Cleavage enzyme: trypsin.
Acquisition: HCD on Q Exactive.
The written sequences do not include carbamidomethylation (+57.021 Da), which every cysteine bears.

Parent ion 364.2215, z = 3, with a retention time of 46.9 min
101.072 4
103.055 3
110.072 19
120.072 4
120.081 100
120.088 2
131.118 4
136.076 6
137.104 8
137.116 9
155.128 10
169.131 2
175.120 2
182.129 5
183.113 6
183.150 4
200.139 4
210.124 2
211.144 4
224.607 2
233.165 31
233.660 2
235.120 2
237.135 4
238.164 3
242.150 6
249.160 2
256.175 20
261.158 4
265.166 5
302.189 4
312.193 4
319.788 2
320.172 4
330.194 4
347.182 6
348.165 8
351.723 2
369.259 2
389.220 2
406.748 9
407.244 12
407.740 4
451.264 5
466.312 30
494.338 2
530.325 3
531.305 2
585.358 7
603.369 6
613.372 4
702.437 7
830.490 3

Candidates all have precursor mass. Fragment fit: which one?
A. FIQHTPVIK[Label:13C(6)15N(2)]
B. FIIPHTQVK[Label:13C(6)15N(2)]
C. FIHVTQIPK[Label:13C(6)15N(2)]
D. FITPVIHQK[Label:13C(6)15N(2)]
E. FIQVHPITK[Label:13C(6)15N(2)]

Best fit: E
Matching the b and y ions to the spectrum gives 6 for A, 4 for B, 3 for C, 3 for D and 12 for E.

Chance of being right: 99%
Peak labels: 155.128: y1, 256.175: y2, 369.259: y3, 466.312: y4, 233.660: y4++, 603.369: y5, 302.189: y5++, 702.437: y6, 351.723: y6++, 830.490: y7, 261.158: b2, 389.220: b3, 137.116: y1-H2O, 238.164: y2-H2O, 585.358: y5-H2O, 406.748: y7-H2O++, 407.244: y7-NH3++, 233.165: a2, 183.150: PI-CO internal, 211.144: PI internal, 235.120: HP internal, 237.135: VH internal, 242.150: IQ internal, 312.193: PIT internal, 101.072: Q immonium, 110.072: H immonium, 120.081: F immonium